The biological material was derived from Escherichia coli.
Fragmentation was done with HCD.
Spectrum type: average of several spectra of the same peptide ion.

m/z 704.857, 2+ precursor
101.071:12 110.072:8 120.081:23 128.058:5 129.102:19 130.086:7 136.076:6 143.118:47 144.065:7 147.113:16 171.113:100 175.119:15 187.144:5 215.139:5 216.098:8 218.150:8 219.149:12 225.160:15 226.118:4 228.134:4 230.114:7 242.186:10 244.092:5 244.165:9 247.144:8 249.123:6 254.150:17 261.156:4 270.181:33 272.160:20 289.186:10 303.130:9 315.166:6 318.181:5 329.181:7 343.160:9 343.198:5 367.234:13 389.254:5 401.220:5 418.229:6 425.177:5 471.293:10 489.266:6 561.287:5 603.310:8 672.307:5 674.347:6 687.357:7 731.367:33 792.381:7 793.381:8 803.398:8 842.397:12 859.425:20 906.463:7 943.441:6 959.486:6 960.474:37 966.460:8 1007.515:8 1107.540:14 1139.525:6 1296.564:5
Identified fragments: 147.113 = y1 | 218.150 = y2 | 289.186 = y3 | 418.229 = y4 | 489.266 = y5 | 603.310 = y6 | 674.347 = y7 | 731.367 = y8 | 859.425 = y9 | 960.474 = y10 | 1139.525 = y11 | 171.113 = b2 | 270.181 = b3 | 129.102 = y1-H2O | 130.086 = y1-NH3 | 272.160 = y3-NH3 | 842.397 = y9-NH3 | 943.441 = y10-NH3 | 143.118 = a2 | 242.186 = a3 | 230.114 = internal TQ | 343.160 = internal AEAA | 101.071 = imm(Q) | 120.081 = imm(F)
Candidate peptides:
1. VAVF(+31.99)TQGANAEAAK | 99%
Molecular formula: C60H97N17O22 | Backbone bonds with an ion: 12 of 13 | Order not shown by the fragments: V1-A2